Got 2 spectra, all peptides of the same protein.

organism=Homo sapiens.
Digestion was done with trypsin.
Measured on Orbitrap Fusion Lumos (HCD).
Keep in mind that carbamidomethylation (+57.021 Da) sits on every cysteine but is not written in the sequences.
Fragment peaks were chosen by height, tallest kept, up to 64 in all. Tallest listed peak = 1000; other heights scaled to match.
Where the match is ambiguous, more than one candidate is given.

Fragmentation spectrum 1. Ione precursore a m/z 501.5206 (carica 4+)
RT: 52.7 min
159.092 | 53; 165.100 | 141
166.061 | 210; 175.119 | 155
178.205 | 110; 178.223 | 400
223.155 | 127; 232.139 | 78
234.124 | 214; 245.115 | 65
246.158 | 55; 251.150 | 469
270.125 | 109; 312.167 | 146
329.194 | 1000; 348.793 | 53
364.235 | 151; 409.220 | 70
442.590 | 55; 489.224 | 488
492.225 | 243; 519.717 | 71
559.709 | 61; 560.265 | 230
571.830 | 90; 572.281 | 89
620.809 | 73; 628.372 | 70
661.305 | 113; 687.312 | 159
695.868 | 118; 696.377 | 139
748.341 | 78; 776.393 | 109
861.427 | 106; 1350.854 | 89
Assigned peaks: 175.119 (y1); 232.139 (y2); 329.194 (y3); 165.100 (y3^2+); 489.224 (y4); 245.115 (y4^2+); 560.265 (y5); 661.305 (y6); 748.341 (y7); 861.427 (y8); 620.809 (y10^2+); 251.150 (b2); 364.235 (b3); 571.830 (b9^2+); 628.372 (b10^2+); 312.167 (y3-NH3); 776.393 (y13-NH3^2+); 223.155 (a2)
Matches:
* IHLAQSLHK[GG]LSTACPGR | 0.99

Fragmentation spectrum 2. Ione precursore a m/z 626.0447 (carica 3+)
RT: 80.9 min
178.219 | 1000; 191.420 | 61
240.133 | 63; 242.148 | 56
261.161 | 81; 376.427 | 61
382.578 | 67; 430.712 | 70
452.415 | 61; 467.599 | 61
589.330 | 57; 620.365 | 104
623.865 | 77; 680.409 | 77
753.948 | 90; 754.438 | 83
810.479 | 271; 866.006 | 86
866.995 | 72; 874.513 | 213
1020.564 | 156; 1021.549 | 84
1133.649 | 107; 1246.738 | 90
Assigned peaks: 589.330 (y5); 1020.564 (y8); 1133.649 (y9); 1246.738 (y10); 623.865 (y10^2+); 680.409 (y11^2+); 753.948 (y12^2+); 810.479 (y13^2+); 874.513 (y14^2+); 866.006 (y14-NH3^2+); 240.133 (b2-NH3); 620.365 (parent-NH3^3+); 242.148 (internal-QI); 261.161 (internal-IF)
Matches:
* KQIFILLFQRLQNSK | 0.99

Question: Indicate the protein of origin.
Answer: Exportin-2 (CSE1L, P55060).

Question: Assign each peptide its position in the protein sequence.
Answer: KQIFILLFQRLQNSK (768-782), IHLAQSLHKLSTACPGR (926-942).

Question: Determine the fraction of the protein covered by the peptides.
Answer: 3%, that is 32 of 971 residues.